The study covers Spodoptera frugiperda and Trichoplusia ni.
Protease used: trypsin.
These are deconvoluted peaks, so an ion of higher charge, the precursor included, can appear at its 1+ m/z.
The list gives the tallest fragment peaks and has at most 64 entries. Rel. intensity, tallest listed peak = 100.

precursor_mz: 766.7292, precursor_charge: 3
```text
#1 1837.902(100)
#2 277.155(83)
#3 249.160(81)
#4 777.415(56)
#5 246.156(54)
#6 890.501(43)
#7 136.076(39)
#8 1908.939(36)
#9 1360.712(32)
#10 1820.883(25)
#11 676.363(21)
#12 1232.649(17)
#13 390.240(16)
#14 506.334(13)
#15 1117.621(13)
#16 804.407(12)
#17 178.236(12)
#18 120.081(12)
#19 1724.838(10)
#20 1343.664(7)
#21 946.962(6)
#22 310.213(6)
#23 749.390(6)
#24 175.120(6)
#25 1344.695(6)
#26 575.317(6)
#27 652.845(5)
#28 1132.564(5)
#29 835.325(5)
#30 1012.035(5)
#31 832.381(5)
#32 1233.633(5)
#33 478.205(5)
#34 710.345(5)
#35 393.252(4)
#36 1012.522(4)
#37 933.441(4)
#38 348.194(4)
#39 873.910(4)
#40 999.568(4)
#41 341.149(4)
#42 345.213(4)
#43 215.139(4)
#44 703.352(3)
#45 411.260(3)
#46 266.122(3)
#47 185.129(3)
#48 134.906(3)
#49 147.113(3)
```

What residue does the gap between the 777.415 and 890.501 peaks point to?
With a residue mass of 113.084, leucine or isoleucine (L/I) matches the gap of 113.086.

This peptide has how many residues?
Length: 20 residues.

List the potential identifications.
LYLAPDQHQDNLLTTTLDAR (prob. 99%)

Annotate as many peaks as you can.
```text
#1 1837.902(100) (y16)
#2 277.155(83) (b2)
#3 249.160(81) (a2)
#4 777.415(56) (y7)
#5 246.156(54) (y2)
#6 890.501(43) (y8)
#7 136.076(39) (imm. Y)
#8 1908.939(36) (y17)
#9 1360.712(32) (y12)
#10 1820.883(25) (y16-NH3)
#11 676.363(21) (y6)
#12 1232.649(17) (y11)
#13 390.240(16) (b3)
#14 506.334(13) (?)
#15 1117.621(13) (y10)
#16 804.407(12) (y14-H2O 2+)
#17 178.236(12) (?)
#18 120.081(12) (?)
#19 1724.838(10) (?)
#20 1343.664(7) (?)
#21 946.962(6) (?)
#22 310.213(6) (?)
#23 749.390(6) (y13 2+)
#24 175.120(6) (y1)
#25 1344.695(6) (?)
#26 575.317(6) (y5)
#27 652.845(5) (?)
#28 1132.564(5) (?)
#29 835.325(5) (?)
#30 1012.035(5) (?)
#31 832.381(5) (?)
#32 1233.633(5) (?)
#33 478.205(5) (PDQH internal)
#34 710.345(5) (?)
#35 393.252(4) (?)
#36 1012.522(4) (?)
#37 933.441(4) (?)
#38 348.194(4) (YLA internal)
#39 873.910(4) (?)
#40 999.568(4) (?)
#41 341.149(4) (PDQ internal)
#42 345.213(4) (?)
#43 215.139(4) (LT internal)
#44 703.352(3) (?)
#45 411.260(3) (?)
#46 266.122(3) (?)
#47 185.129(3) (LA internal)
#48 134.906(3) (?)
#49 147.113(3) (?)
```

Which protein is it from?
Mitochondrial intermediate peptidase (LOC113502054, A0A7E5WEV8, Trichoplusia ni), residues 247 to 266.

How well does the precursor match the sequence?
The deviation from the calculated m/z of 766.7290 is +0.3 ppm.

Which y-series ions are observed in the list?
y1, y2, y5, y6, y7, y8, y10, y11, y12, y13, y16 and y17.

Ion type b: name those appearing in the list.
b2 and b3.